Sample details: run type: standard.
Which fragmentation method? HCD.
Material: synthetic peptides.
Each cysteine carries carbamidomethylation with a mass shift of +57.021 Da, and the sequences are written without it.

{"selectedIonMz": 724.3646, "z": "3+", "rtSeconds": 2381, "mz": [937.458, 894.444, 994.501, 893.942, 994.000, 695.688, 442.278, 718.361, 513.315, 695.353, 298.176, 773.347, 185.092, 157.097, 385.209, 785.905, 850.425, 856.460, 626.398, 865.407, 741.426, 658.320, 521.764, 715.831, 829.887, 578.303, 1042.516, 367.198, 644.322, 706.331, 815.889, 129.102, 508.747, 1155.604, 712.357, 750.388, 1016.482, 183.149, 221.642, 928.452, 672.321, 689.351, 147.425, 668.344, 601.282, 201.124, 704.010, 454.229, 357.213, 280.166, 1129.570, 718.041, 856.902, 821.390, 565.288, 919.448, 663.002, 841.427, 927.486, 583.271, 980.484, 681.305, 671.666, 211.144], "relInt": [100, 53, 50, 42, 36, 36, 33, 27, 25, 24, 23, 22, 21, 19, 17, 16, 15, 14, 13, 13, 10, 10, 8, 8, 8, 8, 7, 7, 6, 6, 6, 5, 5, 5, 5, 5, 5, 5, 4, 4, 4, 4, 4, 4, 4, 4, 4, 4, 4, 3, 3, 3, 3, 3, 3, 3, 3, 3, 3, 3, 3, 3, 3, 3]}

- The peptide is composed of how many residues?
  Peptide length = 20 residues.

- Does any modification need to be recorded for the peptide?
  No, nothing to report.

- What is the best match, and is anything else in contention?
  SPLSSEARVDLCDDLAPVAR
Conf.: very high

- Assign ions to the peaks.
  442.278	y4
221.642	y4++
513.315	y5
626.398	y6
741.426	y7
856.460	y8
1016.482	y9
508.747	y9++
1129.570	y10
565.288	y10++
750.388	y13++
785.905	y14++
850.425	y15++
893.942	y16++
937.458	y17++
994.000	y18++
663.002	y18+++
695.353	y19+++
185.092	b2
298.176	b3
385.209	b4
601.282	b6
672.321	b7
927.486	b9
1042.516	b10
521.764	b10++
1155.604	b11
578.303	b11++
658.320	b12++
715.831	b13++
773.347	b14++
829.887	b15++
865.407	b16++
841.427	y15-H2O++
928.452	y17-H2O++
280.166	b3-H2O
367.198	b4-H2O
454.229	b5-H2O
583.271	b6-H2O
856.902	b16-NH3++
157.097	a2
357.213	a4
644.322	a7
718.361	precursor-H2O+++
183.149	PL-CO internal
201.124	LS internal
211.144	PL internal
695.688	y19+++ iso1
894.444	y16++ iso1
994.501	y18++ iso1